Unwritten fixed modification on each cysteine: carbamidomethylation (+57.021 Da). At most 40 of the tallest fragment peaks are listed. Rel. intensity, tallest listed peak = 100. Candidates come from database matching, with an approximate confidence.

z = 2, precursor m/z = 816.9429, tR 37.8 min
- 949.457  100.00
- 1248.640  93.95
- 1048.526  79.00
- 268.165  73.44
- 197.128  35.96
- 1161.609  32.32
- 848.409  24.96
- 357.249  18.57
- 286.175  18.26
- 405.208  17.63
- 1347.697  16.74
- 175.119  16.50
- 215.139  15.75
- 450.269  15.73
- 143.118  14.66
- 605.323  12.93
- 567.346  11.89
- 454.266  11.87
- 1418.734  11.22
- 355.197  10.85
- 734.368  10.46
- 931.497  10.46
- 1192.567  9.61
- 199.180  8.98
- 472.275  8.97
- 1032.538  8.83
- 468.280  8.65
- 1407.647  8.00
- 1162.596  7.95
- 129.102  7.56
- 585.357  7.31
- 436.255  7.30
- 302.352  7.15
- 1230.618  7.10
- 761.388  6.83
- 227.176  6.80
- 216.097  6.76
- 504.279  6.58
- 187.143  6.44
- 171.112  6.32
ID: LTAVSLVTNETVTER
Estimated confidence: high
Elemental formula: C69H121N19O26
Cleavages seen: 12 of 14
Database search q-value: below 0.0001
Neutral mass: 1631.871 Da
Residues whose order the peaks leave open: L1-T2, T13-E14
Matched peaks: 949.457: y8, 1248.640: y11, 1048.526: y9, 268.165: b3-H2O, 197.128: b2-H2O, 1161.609: y10, 848.409: y7, 286.175: b3, 405.208: y3, 1347.697: y12, 175.119: y1, 215.139: b2, 143.118: internal AV-CO, 605.323: y5, 567.346: b6-H2O, 454.266: b5-H2O, 1418.734: y13, 734.368: y6, 472.275: b5, 585.357: b6, 216.097: internal TN, 504.279: y4, 187.143: a2, 171.112: internal AV

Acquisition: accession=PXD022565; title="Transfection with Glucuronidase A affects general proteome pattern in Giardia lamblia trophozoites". This one is from Giardia duodenalis assemblage B. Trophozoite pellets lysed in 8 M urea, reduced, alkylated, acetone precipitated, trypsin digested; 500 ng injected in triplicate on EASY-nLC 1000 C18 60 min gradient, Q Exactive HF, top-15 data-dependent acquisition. Cleavage enzyme: trypsin. Setup: Q Exactive HF, HCD.